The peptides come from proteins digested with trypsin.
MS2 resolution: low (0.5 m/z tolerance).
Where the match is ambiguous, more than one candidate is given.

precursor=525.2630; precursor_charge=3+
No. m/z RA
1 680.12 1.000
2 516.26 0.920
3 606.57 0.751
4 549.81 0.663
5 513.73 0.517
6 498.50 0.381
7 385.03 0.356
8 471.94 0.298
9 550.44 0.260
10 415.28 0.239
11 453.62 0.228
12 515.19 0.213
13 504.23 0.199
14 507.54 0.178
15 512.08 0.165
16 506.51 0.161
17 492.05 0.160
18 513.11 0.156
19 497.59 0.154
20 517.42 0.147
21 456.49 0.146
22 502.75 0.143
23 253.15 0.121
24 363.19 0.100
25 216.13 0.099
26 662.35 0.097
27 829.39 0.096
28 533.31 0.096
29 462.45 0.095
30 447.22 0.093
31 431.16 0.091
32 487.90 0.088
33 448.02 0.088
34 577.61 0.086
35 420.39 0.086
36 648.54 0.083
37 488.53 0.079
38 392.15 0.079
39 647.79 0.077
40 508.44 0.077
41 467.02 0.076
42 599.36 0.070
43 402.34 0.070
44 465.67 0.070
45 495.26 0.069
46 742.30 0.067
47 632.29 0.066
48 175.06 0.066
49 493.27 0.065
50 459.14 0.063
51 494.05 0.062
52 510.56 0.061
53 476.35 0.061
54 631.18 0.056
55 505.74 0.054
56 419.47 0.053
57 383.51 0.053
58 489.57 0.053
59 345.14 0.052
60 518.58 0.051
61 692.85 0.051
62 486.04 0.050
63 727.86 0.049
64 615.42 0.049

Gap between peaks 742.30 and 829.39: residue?
The residue mass of serine (S) is 87.03, which matches the gap of 87.09.

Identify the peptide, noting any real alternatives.
1) TNM[Oxidation]IGVISGSQSHAR: confident, 99%

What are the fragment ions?
y_1 = 175.06 | b_2 = 216.13 | b_3-H2O = 345.14 | b_3 = 363.19 | y_8^2 = 415.28 | b_4-NH3 = 459.14 | y_9^2 = 471.94 | b_4 = 476.35 | b_5-H2O = 515.19 | b_5-NH3 = 516.26 | b_5-NH3 13C = 517.42 | b_5 = 533.31 | y_11^2 = 549.81 | y_12^2 = 606.57 | b_6 = 632.29 | y_13^2 = 680.12 | y_7 = 742.30 | y_8 = 829.39

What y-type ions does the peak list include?
y1, y7, y8, y9, y11, y12 and y13.

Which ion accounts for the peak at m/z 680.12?
Peak at m/z 680.12, assigned y_13^2: the last 13 residues (MIGVISGSQSHAR), charge 2+.

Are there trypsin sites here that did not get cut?
No missed sites.